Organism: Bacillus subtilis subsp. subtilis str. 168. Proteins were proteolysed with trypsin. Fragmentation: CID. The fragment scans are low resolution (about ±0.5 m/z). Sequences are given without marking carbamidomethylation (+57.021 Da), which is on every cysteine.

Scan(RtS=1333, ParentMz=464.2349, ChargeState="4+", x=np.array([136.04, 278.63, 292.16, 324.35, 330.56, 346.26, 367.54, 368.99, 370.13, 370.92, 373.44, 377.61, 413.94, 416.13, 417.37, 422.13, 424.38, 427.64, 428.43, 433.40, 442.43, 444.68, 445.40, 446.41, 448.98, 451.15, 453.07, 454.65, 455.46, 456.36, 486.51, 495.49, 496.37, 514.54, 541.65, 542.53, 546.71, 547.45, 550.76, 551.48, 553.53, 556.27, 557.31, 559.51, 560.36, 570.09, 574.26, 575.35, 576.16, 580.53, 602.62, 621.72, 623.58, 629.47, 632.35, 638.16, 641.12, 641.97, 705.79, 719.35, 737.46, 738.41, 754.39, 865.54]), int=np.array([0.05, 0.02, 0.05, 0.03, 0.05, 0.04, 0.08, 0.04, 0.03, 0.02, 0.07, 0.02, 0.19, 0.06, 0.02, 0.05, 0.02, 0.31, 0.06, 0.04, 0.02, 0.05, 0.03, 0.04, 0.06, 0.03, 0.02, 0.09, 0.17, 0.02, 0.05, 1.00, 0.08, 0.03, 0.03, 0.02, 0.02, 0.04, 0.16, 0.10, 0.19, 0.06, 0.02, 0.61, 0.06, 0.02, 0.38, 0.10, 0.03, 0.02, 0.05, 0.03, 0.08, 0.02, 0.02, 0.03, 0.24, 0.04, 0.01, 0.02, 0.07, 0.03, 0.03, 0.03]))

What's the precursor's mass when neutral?
Applying (m/z − 1.00728) × 4 yields 1852.910 Da.

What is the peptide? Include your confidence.
PVFTEYQYSGHRLEK (confidence 99%)

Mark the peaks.
495.49 [y8^2+], 559.51 [y9^2+], 574.26 [b5], 427.64 [y10^3+], 641.12 [y10^2+], 553.53 [y13^3+], 413.94 [y7^2+], 550.76 [y9-NH3^2+ or y9-H2O^2+], 575.35 [b5 M+1], 367.54 [y9-H2O^3+ or y9-NH3^3+], 737.46 [b6], 556.27 [b5-H2O], 136.04 [imm. Y], 738.41 [b6 M+1], 865.54 [b7], 445.40 [b4], 719.35 [b6-H2O], 557.31 [b5-H2O M+1]

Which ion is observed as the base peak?
Peak m/z 495.49 -> y8^2+: the last 8 residues (YSGHRLEK), charge 2+.

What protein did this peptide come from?
tRNA nuclease WapA (wapA, Q07833), residues 1113 to 1127.

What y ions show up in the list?
y7, y8, y9, y10 and y13.

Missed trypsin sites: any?
Uncut after R12; total 1.